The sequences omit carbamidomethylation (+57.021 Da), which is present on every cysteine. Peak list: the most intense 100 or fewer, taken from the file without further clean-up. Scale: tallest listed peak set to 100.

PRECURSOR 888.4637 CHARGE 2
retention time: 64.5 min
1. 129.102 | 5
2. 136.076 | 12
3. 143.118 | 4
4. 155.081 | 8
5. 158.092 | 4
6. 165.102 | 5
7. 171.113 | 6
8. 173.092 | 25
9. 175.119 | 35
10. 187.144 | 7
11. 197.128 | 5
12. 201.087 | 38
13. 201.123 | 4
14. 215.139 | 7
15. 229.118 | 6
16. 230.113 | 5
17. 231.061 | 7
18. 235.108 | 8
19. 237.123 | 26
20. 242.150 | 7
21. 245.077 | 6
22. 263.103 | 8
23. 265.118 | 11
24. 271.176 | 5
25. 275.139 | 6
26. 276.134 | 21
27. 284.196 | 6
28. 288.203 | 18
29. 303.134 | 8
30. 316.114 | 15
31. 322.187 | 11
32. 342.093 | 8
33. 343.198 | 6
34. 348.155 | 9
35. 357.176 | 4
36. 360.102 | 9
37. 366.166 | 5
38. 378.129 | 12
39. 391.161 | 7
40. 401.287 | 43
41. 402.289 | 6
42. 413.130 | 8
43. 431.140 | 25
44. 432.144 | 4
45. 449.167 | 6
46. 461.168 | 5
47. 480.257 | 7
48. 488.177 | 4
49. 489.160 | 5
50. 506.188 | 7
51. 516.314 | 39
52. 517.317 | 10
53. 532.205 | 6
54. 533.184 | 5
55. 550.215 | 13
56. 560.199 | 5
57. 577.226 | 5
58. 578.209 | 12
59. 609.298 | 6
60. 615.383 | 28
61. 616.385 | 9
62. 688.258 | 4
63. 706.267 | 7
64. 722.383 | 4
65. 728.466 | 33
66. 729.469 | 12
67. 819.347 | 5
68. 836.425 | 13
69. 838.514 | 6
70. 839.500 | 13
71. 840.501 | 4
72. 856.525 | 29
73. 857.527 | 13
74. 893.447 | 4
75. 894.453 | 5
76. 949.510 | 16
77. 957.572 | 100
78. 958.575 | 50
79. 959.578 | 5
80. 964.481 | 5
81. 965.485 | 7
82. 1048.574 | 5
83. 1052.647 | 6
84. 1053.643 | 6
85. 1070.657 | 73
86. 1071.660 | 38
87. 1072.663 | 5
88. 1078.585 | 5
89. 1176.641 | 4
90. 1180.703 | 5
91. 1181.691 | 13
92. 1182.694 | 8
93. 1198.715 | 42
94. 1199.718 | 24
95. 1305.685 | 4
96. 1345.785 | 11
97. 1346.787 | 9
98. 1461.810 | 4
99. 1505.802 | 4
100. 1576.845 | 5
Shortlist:
1. AEDDFQLTQLVDILR | 99%
Modified residues: none
Formula: C78H126N20O27
Calculated monoisotopic mass: 1774.9101 Da
Explained intensity: 79%
Bond coverage: 13 of 14
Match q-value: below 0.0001
Species: Aliivibrio salmonicida
Annotation: 957.572: y(8); 1070.657: y(9); 958.575: y(8) iso1; 401.287: y(3); 1198.715: y(10); 516.314: y(4); 1071.660: y(9) iso1; 201.087: b(2); 175.119: y(1); 728.466: y(6); 856.525: y(7); 615.383: y(5); 431.140: b(4); 173.092: a(2); 1199.718: y(10) iso1; 276.134: int(FQ); 288.203: y(2); 316.114: b(3); 1181.691: y(10)-NH3; 839.500: y(7)-NH3; 857.527: y(7) iso1; 550.215: a(5); 729.469: y(6) iso1; 578.209: b(5); 378.129: int(DDF); 1345.785: y(11); 517.317: y(4) iso1; 616.385: y(5) iso1; 1346.787: y(11) iso1; 360.102: int(EDD); 235.108: int(DF-CO); 1182.694: y(10)-NH3 iso1; 413.130: b(4)-H2O; 342.093: int(EDD-H2O); 263.103: int(DF); 706.267: b(6); 391.161: int(DFQ); 231.061: int(DD); 242.150: int(QL); 215.139: int(LT); 506.188: int(DDFQ); 187.144: int(LT-CO); 343.198: int(QLT); 229.118: int(DI); 838.514: y(7)-H2O; 402.289: y(3) iso1; 1052.647: y(9)-H2O; 245.077: int(ED); 1053.643: y(9)-H2O iso1; 560.199: b(5)-H2O; 271.176: y(2)-NH3; 819.347: b(7); 1180.703: y(10)-H2O; 230.113: int(TQ); 959.578: y(8) iso2; 1072.663: y(9) iso2; 197.128: int(LT-H2O); 688.258: b(6)-H2O; 432.144: b(4) iso1; 201.123: int(DI-CO); 840.501: y(7)-NH3 iso1; 158.092: y(1)-NH3
Apparently also in the isolation window: TYTIM[+15.9949]GLVQHSLEQVINIETGFR [z=3] - 265.118: b(2); 322.187: y(2); 366.166: b(3); 480.257: y(4); 609.298: y(5); 722.383: y(6); 836.425: y(7); 949.510: y(8); 1048.574: y(9); 1176.641: y(10); 1305.685: y(11); 1505.802: y(13)

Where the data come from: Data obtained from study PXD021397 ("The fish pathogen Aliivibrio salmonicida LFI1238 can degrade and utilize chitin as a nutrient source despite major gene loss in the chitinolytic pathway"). Species of origin: Aliivibrio salmonicida LFI1238. Recorded for this sample: strain: LFI1238; medium: minimal medium with 1% beta-chitin as sole carbon source; time: mid-exponential phase. The protease used was trypsin. MS/MS on Q Exactive, fragmentation by HCD.